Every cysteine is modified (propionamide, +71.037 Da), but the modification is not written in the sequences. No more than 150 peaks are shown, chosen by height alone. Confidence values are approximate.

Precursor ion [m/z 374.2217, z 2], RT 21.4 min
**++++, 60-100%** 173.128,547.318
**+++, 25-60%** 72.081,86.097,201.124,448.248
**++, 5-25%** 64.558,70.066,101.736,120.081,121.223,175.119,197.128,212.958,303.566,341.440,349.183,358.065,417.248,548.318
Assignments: a2+ 173.128 | y5+ 547.318 | b2+ 201.124 | y4+ 448.248 | L/I immonium 86.097 | V immonium 72.081 | y3+ 349.183 | y1+ 175.119 | y5+ 13C 548.318
What it could be: {"SLVVSSR": "probable"}
Mods: none
Elemental formula: C31H58N10O11
Calculated monoisotopic mass: 746.4287 Da
Bonds covered: 4 of 6
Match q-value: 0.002
From protein: Coenzyme Q10A (COQ10A, F6QTR5)
Taxon: Bos taurus
Precursor neutral mass: 746.429 Da
Stretches of unproven order: S1-L2

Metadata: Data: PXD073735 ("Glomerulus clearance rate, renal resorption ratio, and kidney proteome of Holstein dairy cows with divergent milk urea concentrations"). The specimen is from Bos taurus. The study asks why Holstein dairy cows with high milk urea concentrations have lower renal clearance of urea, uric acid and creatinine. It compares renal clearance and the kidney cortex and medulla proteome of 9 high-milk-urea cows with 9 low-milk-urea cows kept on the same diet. Sample conditions: strain: German Holstein; material: kidney cortex and medulla; medium: total mixed ration, 15% crude protein. Digestion was done with trypsin. Data acquired on Q Exactive HF.